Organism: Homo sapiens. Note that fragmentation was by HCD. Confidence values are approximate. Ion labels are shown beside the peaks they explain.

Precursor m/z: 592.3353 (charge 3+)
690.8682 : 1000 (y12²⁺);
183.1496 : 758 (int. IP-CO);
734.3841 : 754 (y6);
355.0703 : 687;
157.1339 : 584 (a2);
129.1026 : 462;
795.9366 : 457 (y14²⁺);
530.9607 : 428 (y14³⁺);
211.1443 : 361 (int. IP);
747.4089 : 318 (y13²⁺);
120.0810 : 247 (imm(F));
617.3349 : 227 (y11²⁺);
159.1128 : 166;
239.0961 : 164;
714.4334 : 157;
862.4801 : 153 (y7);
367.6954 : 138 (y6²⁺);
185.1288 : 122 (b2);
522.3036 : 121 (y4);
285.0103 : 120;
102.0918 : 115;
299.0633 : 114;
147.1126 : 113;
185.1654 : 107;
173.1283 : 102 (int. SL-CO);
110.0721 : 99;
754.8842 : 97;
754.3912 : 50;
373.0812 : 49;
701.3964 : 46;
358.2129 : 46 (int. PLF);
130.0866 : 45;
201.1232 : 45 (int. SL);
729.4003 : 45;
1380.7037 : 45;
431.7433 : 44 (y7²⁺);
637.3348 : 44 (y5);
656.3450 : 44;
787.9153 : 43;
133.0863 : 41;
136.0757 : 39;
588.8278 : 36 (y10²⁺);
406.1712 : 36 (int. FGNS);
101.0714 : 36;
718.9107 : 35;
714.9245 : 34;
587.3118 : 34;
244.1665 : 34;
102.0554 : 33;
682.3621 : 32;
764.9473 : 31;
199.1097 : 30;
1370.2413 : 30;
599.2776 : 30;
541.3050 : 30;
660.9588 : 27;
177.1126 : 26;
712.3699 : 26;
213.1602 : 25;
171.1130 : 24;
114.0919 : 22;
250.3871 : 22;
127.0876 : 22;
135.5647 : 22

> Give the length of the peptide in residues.
16 residues in total.

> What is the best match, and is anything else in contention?
* AIPLFGNSLKPDSLRF - 0.99